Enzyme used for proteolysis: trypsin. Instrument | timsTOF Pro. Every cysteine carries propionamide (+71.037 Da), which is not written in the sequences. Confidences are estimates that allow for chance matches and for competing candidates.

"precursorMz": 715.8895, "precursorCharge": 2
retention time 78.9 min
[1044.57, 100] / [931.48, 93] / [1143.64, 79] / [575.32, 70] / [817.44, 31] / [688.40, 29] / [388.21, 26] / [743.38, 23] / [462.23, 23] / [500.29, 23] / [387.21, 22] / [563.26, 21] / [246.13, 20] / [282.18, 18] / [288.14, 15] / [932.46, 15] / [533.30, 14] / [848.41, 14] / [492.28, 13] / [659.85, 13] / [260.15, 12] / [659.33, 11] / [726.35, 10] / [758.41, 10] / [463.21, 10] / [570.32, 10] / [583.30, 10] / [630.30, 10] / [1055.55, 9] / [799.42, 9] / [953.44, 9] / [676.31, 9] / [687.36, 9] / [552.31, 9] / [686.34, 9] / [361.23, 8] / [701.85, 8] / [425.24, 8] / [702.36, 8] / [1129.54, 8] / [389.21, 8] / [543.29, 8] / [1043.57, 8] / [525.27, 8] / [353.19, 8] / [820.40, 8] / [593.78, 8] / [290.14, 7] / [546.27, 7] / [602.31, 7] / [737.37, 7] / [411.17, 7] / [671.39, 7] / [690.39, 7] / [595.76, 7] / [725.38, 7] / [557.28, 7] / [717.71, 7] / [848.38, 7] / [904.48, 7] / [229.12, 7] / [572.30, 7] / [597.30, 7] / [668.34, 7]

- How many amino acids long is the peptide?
  12 residues in total.

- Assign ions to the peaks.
  m/z 462.23: y4
m/z 575.32: y5
m/z 688.40: y6
m/z 817.44: y7
m/z 931.48: y8
m/z 1044.57: y9
m/z 1143.64: y10
m/z 288.14: b2
m/z 387.21: b3
m/z 500.29: b4
m/z 743.38: b6
m/z 671.39: y6-NH3
m/z 799.42: y7-H2O
m/z 597.30: b5-NH3
m/z 725.38: b6-H2O
m/z 726.35: b6-NH3
m/z 260.15: a2

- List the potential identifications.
  * LCVLNEILGTER, 0.99